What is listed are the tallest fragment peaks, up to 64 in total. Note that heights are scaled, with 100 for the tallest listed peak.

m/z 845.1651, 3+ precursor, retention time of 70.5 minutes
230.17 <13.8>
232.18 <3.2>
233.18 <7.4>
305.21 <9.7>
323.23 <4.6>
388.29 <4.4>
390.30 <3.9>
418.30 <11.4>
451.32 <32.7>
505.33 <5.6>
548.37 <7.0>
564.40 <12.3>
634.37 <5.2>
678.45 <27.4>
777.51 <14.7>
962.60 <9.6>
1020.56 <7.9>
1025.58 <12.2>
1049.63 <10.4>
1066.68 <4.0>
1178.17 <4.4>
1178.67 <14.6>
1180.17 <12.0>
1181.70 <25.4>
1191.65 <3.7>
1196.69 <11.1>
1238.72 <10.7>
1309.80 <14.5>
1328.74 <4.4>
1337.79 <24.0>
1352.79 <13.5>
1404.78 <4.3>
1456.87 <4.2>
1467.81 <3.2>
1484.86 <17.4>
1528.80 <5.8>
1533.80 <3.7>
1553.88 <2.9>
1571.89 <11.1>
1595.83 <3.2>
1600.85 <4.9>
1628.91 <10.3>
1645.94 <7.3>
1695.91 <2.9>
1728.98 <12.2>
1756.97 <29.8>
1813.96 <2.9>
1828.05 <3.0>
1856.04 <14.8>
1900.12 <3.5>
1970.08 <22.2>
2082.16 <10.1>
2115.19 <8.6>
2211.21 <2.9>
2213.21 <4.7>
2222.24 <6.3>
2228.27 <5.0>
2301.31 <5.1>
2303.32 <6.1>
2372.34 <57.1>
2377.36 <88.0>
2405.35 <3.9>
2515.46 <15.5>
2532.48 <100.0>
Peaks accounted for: y1 451.32; y2 564.40; y3 678.45; y4 777.51; y6 962.60; y7 1049.63; y8 1196.69; y10 1352.79; y11 1467.81; y12 1900.12; b1 418.30; b2 505.33; b3 634.37; b4 1066.68; b5 1181.70; b6 1238.72; b7 1337.79; b8 1484.86; b9 1571.89; b10 1628.91; b11 1756.97; b12 1856.04; b13 1970.08; b9-H2O 1553.88; a1 390.30; a7 1309.80; a8 1456.87; a11 1728.98; a12 1828.05; tag ion 305.21
Likeliest peptide: [+304.2071]-LSEK[+304.2071]N[+0.9840]GVFSGQVNIK[+304.2071] - secure
Modified residues: a TMTpro tag on the N-terminus, a TMTpro tag on K4, deamidation on N5 and a TMTpro tag on K15
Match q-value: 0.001
Measured neutral mass: 2532.473 Da

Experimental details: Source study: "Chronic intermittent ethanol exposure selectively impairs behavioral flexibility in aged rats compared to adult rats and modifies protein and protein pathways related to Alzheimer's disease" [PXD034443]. Sample organism: Rattus norvegicus. Protease: trypsin. Data acquired on Q Exactive HF.